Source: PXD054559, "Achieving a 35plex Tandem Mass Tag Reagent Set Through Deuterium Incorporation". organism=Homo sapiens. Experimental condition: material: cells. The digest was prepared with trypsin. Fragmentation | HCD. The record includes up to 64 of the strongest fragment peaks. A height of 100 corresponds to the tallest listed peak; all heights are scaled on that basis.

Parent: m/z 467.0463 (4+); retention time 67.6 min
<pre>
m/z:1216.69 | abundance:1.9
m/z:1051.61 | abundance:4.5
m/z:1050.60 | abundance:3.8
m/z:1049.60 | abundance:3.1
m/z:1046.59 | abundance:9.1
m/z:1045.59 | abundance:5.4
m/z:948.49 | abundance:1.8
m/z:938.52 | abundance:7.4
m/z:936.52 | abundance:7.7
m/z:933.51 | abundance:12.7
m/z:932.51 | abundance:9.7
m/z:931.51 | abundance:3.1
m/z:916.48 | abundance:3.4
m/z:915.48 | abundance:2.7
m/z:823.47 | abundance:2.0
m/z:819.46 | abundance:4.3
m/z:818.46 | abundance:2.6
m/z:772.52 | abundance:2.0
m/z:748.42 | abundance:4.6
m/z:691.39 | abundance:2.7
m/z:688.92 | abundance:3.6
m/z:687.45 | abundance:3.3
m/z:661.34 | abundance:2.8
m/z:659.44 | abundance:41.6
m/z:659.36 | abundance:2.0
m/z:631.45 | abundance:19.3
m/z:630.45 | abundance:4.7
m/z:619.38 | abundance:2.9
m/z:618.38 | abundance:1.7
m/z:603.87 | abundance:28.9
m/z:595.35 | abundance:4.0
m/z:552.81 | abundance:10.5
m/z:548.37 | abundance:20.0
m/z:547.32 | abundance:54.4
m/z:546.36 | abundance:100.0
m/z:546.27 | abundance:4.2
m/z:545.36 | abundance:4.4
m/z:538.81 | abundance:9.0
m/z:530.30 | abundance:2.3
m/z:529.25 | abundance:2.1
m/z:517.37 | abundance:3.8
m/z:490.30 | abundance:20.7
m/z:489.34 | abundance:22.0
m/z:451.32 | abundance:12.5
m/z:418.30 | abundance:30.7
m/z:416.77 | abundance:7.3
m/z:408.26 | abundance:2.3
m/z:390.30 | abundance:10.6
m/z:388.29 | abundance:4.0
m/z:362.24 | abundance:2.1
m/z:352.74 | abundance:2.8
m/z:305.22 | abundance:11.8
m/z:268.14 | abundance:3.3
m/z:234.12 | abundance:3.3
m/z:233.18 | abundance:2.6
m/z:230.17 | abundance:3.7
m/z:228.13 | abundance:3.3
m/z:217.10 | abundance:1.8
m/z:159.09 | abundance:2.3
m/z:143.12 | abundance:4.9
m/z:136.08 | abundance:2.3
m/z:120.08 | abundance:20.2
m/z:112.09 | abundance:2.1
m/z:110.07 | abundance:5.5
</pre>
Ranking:
#1 (tmtpro)-LAGIINFQRPK(tmtpro), probability 99%
Theoretical neutral mass: 1864.1544 Da | Explained intensity: 72% | Backbone bonds with an ion: 10 of 10 | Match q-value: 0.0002 | Protein: 26S proteasome non-ATPase regulatory subunit 12 (PSMD12, O00232) | Position in protein: 409-419 | Organism: Homo sapiens | Measured neutral mass: 1864.156 Da | Order not shown by the fragments: none
Annotated peaks:
mz,ion
112.09,imm R-NH3
120.08,imm F
228.13,int. IN
305.22,whole tag
352.74,y3++
390.30,a1
408.26,y4-NH3++
416.77,y4++
418.30,b1
451.32,y1
489.34,b2
490.30,y5++
538.81,y6-NH3++
546.36,b3
547.32,y6++
548.37,y2
595.35,y7-NH3++
603.87,y7++
631.45,a4
659.44,b4
687.45,y3-NH3
688.92,y9++
772.52,b5